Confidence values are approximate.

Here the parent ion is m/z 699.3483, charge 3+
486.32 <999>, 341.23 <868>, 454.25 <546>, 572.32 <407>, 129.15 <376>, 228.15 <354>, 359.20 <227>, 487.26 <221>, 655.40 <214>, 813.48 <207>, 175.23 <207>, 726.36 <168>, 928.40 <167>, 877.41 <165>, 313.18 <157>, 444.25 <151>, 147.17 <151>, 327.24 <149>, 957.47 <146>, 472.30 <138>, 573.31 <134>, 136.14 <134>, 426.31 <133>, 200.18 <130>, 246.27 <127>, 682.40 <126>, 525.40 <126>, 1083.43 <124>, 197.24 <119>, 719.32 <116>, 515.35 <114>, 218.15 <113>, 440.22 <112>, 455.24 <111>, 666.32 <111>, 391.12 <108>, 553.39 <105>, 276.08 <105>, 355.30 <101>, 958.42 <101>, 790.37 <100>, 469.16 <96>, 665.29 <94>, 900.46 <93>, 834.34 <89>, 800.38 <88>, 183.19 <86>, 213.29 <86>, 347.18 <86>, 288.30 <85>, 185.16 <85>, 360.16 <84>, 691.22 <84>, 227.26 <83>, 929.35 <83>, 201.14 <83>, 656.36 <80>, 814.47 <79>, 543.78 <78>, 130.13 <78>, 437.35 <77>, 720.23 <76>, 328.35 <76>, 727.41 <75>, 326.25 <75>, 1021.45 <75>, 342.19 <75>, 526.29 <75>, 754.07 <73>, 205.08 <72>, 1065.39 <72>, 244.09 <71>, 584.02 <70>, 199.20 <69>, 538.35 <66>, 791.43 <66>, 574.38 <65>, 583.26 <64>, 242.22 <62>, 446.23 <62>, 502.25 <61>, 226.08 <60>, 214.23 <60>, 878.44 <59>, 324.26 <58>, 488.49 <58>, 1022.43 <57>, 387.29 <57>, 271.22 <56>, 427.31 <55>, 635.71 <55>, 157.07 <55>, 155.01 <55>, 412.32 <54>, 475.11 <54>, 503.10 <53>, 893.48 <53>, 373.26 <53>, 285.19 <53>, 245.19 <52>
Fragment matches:
y2 +LR	288.30
y3 +V	387.29
y4 +G	444.25
y5 +A	515.35
y6 +G	572.32
y7 +M[Oxidation]	719.32
y8 +A	790.37
y9 +S	877.41
y11 +GS	1021.45
b2 +KI	242.22
b3 +I	355.30
b4 +V	454.25
b4^2	228.15
b5 +A	525.40
b7 +C[Carbamidomethyl]D	800.38
b10^2 +AGM[Oxidation]	538.35
y1-H2O	157.07
b4-NH3	437.35
a3	327.24
a9	900.46
a4 or y4-H2O	426.31
b9 or y19^2	928.40
b4 M+1	455.24
y6 M+1	573.31
y9 M+1	878.44
y11 M+1	1022.43
Rank 1: KIIVAC[Carbamidomethyl]DAGM[Oxidation]GSSAM[Oxidation]GAGVLR
Match confidence: 0.99
Modified residues: carbamidomethylation on C6, oxidation on M10 and oxidation on M15
Elemental formula: C85H150N26O29S3
Calculated mass: 2095.0224 Da
Precursor error: +0.3 ppm
Share of listed intensity explained: 29%
Protein match: PTS system mannitol-specific EIICBA component (mtlA, P00550)
Taxon: Escherichia coli
Order not fixed by the main ion series: K1-I2, C6-D7, A8-M10, G11-S12, L20-R21

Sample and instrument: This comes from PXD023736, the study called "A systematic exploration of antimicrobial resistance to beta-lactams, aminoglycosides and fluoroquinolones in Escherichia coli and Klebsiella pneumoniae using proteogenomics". The sample derives from Escherichia coli. Sample conditions: material: cell pellet; medium: Mueller-Hinton II broth; time: overnight culture. The proteins were cleaved with trypsin. The spectra come from Orbitrap Fusion Lumos, and fragmentation was by HCD. The fragment scans are low resolution (about ±0.5 m/z).